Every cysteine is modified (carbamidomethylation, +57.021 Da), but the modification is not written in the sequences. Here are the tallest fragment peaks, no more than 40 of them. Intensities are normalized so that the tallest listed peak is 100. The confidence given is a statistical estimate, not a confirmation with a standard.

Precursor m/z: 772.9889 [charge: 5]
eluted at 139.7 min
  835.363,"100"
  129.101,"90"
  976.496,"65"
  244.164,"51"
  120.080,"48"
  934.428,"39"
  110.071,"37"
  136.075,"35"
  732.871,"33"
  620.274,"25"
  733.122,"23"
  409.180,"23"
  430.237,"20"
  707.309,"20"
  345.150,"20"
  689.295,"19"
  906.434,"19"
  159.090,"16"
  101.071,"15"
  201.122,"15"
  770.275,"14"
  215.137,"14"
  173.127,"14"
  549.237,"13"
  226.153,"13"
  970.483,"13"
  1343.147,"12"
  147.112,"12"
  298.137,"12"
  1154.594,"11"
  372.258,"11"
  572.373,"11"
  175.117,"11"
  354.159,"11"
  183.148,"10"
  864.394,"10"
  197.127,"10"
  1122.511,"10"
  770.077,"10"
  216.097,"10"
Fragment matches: 147.112 [y1 +K], 244.164 [y2 +P], 372.258 [y3 +K], 572.373 [y5 +SL], 976.496 [y25+++], 549.237 [b4], 620.274 [b5 +A], 707.309 [b6 +S], 354.159 [b6++], 835.363 [b7 +Q], 934.428 [b8 +V], 129.101 [y1-H2O], 226.153 [y2-H2O], 689.295 [b6-H2O], 345.150 [b6-H2O++], 409.180 [b7-H2O++], 906.434 [a8], 173.127 [int. LS-CO], 197.127 [int. VP], 201.122 [int. LS], 215.137 [int. IT], 216.097 [int. SQ], 298.137 [int. PAE], 101.071 [imm(Q)], 110.071 [imm(H)], 120.080 [imm(F)], 136.075 [imm(Y)], 159.090 [imm(W)]
What it could be:
1) DRYNASQVPAEWHGWLHFITDHTGDELLSLKPK | 0.90
Modifications: none
Monoisotopic mass: 3859.9071 Da
Precursor mass error: +0.3 ppm
Matched intensity: 81%
Bond coverage: 9 of 32
Residues the ladder does not order: D1-N4, P9-L28, S29-L30

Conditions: Sample conditions: organism: Arabidopsis thaliana; strain: Col-0; material: purified chloroplasts from rosette leaves; time: about 9 weeks after sowing; medium: potting mix, short day (10 h light); extract: PreOmics iST lysis, S-trap tryptic digest. Enzyme: trypsin. Precursors were fragmented using HCD; instrument: Q Exactive HF.